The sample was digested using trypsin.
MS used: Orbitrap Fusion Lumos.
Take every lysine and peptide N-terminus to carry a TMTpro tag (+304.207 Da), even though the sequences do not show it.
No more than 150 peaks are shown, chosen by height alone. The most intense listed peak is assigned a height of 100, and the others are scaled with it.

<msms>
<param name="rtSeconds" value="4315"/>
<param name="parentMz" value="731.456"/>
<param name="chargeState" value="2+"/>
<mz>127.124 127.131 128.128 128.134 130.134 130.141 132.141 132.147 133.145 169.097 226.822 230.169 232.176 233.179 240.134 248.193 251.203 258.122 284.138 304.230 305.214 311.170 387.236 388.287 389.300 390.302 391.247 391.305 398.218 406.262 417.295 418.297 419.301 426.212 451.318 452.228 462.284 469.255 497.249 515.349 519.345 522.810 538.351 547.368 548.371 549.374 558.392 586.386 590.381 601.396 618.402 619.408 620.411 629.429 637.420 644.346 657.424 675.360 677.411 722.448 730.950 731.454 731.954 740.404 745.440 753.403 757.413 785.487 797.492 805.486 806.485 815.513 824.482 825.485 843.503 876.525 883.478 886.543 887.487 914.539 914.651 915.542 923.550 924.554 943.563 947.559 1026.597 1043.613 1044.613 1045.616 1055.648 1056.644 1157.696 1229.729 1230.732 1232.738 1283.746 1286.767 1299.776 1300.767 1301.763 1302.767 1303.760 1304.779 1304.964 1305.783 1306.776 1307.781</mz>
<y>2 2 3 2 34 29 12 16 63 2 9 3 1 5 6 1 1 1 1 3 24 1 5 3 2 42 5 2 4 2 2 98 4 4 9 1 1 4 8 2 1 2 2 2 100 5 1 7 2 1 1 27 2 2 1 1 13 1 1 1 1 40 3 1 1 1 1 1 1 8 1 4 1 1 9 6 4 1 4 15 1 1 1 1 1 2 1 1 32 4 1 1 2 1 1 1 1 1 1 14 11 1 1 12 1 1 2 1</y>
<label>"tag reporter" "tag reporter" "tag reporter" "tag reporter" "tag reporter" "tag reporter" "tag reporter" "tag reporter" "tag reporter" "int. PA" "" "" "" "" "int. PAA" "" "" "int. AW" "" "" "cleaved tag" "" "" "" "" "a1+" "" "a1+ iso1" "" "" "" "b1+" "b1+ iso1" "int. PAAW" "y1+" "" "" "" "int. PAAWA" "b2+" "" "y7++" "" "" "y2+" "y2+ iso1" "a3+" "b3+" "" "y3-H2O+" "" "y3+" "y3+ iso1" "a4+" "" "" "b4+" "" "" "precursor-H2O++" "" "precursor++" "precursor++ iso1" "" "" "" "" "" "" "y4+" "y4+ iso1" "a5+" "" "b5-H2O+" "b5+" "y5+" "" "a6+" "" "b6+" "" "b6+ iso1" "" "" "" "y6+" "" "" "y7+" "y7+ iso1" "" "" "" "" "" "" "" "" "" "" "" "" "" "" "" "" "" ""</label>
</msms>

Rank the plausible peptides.
IPAAWAPK
Reliability: almost certain

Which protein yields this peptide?
Putative DNA-binding protein HU-beta (Bd3382, Q6MI01), residues 71 to 78.

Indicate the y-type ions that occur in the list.
y1, y2, y3, y4, y5, y6 and y7.